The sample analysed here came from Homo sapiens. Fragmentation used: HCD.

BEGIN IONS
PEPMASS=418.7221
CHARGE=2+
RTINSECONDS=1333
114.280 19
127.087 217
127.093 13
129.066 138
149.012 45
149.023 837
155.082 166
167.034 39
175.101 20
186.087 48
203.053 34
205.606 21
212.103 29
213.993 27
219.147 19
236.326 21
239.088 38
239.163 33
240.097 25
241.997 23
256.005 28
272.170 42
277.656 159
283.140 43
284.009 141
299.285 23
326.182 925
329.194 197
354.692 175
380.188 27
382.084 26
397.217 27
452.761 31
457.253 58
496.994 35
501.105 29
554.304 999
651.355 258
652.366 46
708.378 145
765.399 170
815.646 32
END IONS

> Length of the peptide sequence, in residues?
The peptide is 9 residues long.

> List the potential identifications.
AGGPPQGPR [0.99]

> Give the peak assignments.
- 272.17: y2
- 329.19: y3
- 457.25: y4
- 554.30: y5
- 277.66: y5 2+
- 651.36: y6
- 326.18: y6 2+
- 708.38: y7
- 354.69: y7 2+
- 765.40: y8
- 129.07: b2
- 186.09: b3
- 283.14: b4
- 380.19: b5
- 127.09: internal-GP-CO
- 155.08: internal-GP
- 212.10: internal-GGP

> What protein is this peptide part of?
Cleavage stimulation factor subunit 2 tau variant (CSTF2T, Q9H0L4), residues 485 to 493.

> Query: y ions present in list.
y2, y3, y4, y5, y6, y7 and y8.

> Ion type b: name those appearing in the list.
b2, b3, b4 and b5.

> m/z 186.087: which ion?
Peak m/z 186.087 -> b3: the first 3 residues (AGG), charge 1+.